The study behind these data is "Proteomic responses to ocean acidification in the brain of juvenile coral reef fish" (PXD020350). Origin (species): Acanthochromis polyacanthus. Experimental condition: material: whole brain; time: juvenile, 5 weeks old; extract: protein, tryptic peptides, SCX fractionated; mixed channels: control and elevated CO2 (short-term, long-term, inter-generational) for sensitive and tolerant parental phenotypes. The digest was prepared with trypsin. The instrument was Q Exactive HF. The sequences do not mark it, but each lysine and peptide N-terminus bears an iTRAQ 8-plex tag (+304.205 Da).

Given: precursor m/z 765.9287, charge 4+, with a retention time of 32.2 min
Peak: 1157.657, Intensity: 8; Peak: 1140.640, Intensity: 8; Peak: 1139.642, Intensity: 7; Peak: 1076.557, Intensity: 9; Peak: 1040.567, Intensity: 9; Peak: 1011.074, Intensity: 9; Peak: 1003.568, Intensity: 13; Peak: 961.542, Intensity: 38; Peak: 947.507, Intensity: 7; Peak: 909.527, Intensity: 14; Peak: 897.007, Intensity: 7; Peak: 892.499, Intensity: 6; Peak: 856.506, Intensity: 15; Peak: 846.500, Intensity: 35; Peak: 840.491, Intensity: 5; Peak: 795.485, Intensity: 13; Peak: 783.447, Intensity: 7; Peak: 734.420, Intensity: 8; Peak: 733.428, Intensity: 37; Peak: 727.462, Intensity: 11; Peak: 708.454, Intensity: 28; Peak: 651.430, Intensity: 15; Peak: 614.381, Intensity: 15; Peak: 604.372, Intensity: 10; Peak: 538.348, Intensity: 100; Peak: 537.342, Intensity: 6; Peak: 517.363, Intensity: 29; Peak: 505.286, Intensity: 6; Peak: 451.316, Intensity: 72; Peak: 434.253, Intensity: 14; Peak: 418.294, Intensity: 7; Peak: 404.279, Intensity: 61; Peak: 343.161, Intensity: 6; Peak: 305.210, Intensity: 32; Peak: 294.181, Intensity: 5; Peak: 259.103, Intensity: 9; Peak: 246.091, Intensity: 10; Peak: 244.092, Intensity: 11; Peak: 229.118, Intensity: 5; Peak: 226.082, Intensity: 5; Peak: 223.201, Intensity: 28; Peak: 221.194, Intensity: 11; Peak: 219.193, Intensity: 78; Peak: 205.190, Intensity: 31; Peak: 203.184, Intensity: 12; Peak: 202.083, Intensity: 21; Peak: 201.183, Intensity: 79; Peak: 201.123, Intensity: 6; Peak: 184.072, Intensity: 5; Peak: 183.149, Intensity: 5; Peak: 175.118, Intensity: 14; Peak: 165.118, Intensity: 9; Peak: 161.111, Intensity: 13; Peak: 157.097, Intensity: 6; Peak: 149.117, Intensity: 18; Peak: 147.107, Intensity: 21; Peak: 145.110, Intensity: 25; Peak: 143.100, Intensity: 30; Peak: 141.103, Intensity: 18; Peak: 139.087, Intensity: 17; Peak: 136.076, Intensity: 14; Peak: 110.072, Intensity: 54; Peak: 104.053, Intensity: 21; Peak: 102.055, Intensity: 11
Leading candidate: VISELN(+0.98)GKDINEVMNSGLSK (confidence 0.90)
PTMs: deamidation on N6
Chemical formula: C111[13C]21H226N33[15N]3O43S
Monoisotopic mass: 3059.6941 Da
Precursor mass error: -2.7 ppm
Cleavages seen: 13 of 19
Source protein: Large ribosomal subunit protein P2 (A0A3Q1GGV1)
Residues: 42-61
Protein's organism: Acanthochromis polyacanthus
Precursor neutral mass: 3059.686 Da
Order not shown by the fragments: S3-N6, G7-D9, I10-N11
Identified fragments:
- 451.316: y1+
- 538.348: y2+
- 651.430: y3+
- 708.454: y4+
- 795.485: y5+
- 909.527: y6+
- 1040.567: y7+
- 1139.642: y8+
- 404.279: b1+
- 517.363: b2+
- 961.542: b6+
- 783.447: b9++
- 897.007: b11++
- 1011.074: b13++
- 892.499: y6-NH3+
- 259.103: NSG internal
- 343.161: DIN internal
- 102.055: imm E
- 104.053: imm M
- 305.210: intact tag
- 1140.640: y8+ iso1